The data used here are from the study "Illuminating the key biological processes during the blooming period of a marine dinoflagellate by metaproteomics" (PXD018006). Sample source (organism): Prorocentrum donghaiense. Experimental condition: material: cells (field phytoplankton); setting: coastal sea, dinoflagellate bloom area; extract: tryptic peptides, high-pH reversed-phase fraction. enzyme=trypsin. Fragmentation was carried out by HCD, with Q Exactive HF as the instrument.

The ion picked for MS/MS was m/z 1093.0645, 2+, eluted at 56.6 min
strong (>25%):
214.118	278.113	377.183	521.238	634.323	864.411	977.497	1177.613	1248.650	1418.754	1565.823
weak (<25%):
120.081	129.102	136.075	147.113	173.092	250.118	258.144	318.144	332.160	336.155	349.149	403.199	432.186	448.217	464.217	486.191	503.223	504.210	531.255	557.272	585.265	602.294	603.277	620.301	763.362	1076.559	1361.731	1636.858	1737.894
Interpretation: VNYATAFGLATVLTEIGGMEK, probability 0.99
Modifications: none
Elemental formula: C98H157N23O31S
Theoretical neutral mass: 2184.1137 Da
Precursor mass error: +0.4 ppm
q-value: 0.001
From protein: Tetratricopeptide repeat protein (PCOR1329_LOCUS55260, A0ABN9V7T8)
Location: 121-141
Observed mass: 2184.114 Da
Annotation:
ion	m/z
y1	147.11
y4	464.22
y5	521.24
y6	634.32
y7	763.36
y8	864.41
y9	977.50
y10	1076.56
y11	1177.61
y12	1248.65
y13	1361.73
y14	1418.75
y15	1565.82
y16	1636.86
y17	1737.89
b2	214.12
b3	377.18
b4	448.22
b6	620.30
y1-H2O	129.10
y2-H2O	258.14
y5-H2O	503.22
y5-NH3	504.21
b5-H2O	531.26
b6-H2O	602.29
b6-NH3	603.28
int. AT	173.09
int. NY-CO	250.12
int. NY	278.11
int. YAT-H2O	318.14
int. YAT	336.16
int. NYA	349.15
imm F	120.08
imm Y	136.08